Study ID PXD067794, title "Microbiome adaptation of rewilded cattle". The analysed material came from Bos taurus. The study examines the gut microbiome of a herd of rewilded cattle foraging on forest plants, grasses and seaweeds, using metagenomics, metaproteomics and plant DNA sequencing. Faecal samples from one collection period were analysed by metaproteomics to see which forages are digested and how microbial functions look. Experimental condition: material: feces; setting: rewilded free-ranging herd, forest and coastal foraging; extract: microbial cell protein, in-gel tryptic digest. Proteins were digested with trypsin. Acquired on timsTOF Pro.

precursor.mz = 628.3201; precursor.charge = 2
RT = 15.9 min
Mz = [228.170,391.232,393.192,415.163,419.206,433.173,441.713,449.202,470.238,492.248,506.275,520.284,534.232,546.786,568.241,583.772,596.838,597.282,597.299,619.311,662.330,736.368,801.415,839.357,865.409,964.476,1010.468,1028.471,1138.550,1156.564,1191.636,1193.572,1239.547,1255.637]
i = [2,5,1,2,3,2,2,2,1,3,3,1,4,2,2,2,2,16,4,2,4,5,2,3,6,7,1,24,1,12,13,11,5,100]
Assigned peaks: {"y(3)+ +AM[+15.9949]R": 393.192, "y(4)+ +L": 506.275, "y(6)+ +TE": 736.368, "y(7)+ +E": 865.409, "y(8)+ +Y": 1028.471, "y(9)+ +K": 1156.564, "b(2)+ +VK": 228.170, "b(3)+ +Y": 391.232, "y(7)-CH4SO+": 801.415, "y(8)-CH4SO+": 964.476, "y(8)-H2O+": 1010.468, "y(9)-H2O+": 1138.550, "parent-H2O++": 619.311, "parent+": 1255.637}
Likeliest peptide: VKYETELAM[+15.9949]R (99%)
PTMs: oxidation on M9
Theoretical neutral mass: 1254.6278 Da
Cleavages seen: 6 of 9
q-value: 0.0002
From protein: KRT18 protein (KRT18, A6H7D3)
Residues: 178-187
Protein's organism: Bos taurus
Observed mass: 1254.626 Da
Order not shown by the fragments: T5-E6, A8-R10